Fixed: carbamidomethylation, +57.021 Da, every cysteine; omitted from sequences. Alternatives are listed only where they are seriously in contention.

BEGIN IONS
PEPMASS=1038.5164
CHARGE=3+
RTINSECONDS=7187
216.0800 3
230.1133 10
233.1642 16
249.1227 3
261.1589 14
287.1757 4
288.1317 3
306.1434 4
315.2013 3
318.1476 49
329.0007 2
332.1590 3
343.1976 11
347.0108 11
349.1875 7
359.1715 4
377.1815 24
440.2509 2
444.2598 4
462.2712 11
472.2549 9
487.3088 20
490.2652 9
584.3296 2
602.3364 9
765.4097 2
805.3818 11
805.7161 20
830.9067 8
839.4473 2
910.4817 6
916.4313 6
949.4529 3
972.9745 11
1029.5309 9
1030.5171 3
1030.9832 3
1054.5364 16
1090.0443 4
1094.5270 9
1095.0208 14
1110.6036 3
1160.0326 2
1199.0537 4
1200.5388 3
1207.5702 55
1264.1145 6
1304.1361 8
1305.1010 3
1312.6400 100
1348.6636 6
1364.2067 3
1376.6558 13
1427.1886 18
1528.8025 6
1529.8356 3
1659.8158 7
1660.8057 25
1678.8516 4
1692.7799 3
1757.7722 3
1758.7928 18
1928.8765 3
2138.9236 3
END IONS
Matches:
* IFTGAPLPEGADLVEMQENAEALDDGRVR (fairly high, 90%)
Modifications: none | Molecular formula: C133H213N37O47S | Calculated mass: 3112.5135 Da | Cleavages seen: 12 of 28 | Source protein: Molybdopterin molybdenumtransferase (moeA2, Q9HZH8) | Location: 101-129 | Organism: Pseudomonas aeruginosa | Precursor neutral mass: 3112.527 Da
Peaks accounted for: 487.3088 -> y4, 602.3364 -> y5, 1030.5171 -> y9, 916.4313 -> y16²⁺, 972.9745 -> y17²⁺, 1094.5270 -> y20²⁺, 1207.5702 -> y22²⁺, 1264.1145 -> y23²⁺, 1312.6400 -> y24²⁺, 1376.6558 -> y26²⁺, 1427.1886 -> y27²⁺, 261.1589 -> b2, 490.2652 -> b5, 1054.5364 -> b11, 584.3296 -> y5-H2O, 1199.0537 -> y22-NH3²⁺, 1304.1361 -> y24-NH3²⁺, 472.2549 -> b5-H2O, 233.1642 -> a2, 462.2712 -> a5, 230.1133 -> internal TGA, 249.1227 -> internal FT, 288.1317 -> internal FTG-H2O, 306.1434 -> internal FTG, 377.1815 -> internal FTGA, 1095.0208 -> y20²⁺ 13C

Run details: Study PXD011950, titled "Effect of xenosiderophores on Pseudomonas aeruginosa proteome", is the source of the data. In terms of species, the sample is from Pseudomonas aeruginosa PAO1. Recorded for this sample: strain: PAO1; material: cell lysate; medium: iron-starvation medium. Digest: trypsin. The data come from Q Exactive.